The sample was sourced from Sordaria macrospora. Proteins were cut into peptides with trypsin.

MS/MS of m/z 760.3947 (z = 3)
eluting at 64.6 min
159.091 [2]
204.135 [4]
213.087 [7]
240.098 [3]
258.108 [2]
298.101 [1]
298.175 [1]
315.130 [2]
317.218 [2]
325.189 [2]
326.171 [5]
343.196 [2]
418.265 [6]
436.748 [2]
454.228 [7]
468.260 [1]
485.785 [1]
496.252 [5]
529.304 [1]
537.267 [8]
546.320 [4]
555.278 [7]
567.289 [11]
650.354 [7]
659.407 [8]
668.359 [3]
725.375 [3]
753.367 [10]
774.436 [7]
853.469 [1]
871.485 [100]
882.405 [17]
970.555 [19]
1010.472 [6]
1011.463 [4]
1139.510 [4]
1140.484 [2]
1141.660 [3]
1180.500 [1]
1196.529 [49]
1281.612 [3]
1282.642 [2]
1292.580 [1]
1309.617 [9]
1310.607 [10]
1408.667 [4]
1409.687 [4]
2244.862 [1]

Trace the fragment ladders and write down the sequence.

The 3+ precursor at m/z 760.3947 corresponds to a neutral mass of 2278.162 Da.

With water plus a proton (19.018) as the starting point, the y ladder from the C-terminus reads:
y2 204.135: +185.117 = a gap that fits G + K (order open)
y3 317.218: +113.083 = L/I
y4 418.265: +101.047 = T
y5 546.320: +128.055 = Q
y6 659.407: +113.087 = L/I
y7 774.436: +115.029 = D
y8 871.485: +97.049 = P
y9 970.555: +99.070 = V
Intact peptide (MH+) less the final y ion: 1308.61 = an open gap

b ladder from the N-terminus, baseline proton = 1.007:
b? 496.252: +495.245 = an open gap
b? 567.289: +71.037 = A
b? 753.367: +186.078 = W
b? 882.405: +129.038 = E
b? 1010.472: +128.067 = Q
b? 1139.510: +129.038 = E
b? 1196.529: +57.019 = G
b? 1309.617: +113.088 = L/I
b? 1408.667: +99.050 = V

The steps fix {495.245}AWEQEGLVPDLQTL{185.117}, where a mass stands for residues that they leave open. Mass does not tell L from I, so L stands for either.

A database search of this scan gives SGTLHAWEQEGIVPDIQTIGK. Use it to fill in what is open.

Gap 495.245 -> SGTLH (495.244)
Gap 185.117 -> GK (185.116)
Calculated mass 2278.159 Da; observed 2278.162 Da.

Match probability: 99%
Peak annotations: 159.091: W immonium, 204.135: y2+, 213.087: internal PD, 240.098: internal EQ-H2O, 258.108: internal EQ, 315.130: internal QEG, 317.218: y3+, 325.189: internal IQT-H2O, 326.171: internal PDI, 343.196: internal IQT, 418.265: y4+, 454.228: internal PDIQ, 468.260: a5+, 485.785: y9++, 496.252: b5+, 529.304: y5-NH3+, 546.320: y5+, 555.278: internal PDIQT, 567.289: b6+, 659.407: y6+, 668.359: internal PDIQTI, 725.375: a7+, 753.367: b7+, 774.436: y7+, 853.469: y8-H2O+, 871.485: y8+, 882.405: b8+, 970.555: y9+, 1010.472: b9+, 1139.510: b10+, 1196.529: b11+, 1292.580: b12-NH3+, 1309.617: b12+, 1408.667: b13+